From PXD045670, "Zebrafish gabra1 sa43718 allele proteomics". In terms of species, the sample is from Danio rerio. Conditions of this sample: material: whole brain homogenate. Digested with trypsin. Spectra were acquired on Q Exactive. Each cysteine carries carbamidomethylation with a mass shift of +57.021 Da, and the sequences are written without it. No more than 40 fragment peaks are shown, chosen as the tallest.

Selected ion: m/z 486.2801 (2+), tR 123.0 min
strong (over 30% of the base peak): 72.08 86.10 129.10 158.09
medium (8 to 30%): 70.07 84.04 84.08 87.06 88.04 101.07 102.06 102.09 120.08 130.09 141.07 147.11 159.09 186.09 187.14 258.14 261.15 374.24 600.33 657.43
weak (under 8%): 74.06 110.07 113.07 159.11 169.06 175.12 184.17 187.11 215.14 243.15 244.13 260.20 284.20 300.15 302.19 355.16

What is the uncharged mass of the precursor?
Multiplying (m/z − 1.00728) by 2 gives a neutral mass of 970.546 Da.

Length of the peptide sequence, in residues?
It has 9 residues.

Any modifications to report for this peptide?
No, nothing to report.

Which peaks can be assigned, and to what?
147.11  y1 +K
261.15  y2 +N
374.24  y3 +L
657.43  y6 +GLL
186.09  b2 +NA
129.10  y1-H2O
130.09  y1-NH3
243.15  y2-H2O
244.13  y2-NH3
169.06  b2-NH3
87.06  a1
158.09  a2
284.20  int(GLL)
300.15  int(EGL)
84.04  immonium E-H2O
84.08  immonium K-NH3
86.10  immonium L/I
102.06  immonium E

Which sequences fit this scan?
NAEGLLLNK
Confidence: secure, 99%
Next best: none found

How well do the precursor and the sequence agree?
theoretical_mz=486.2796; error=+0.9 ppm.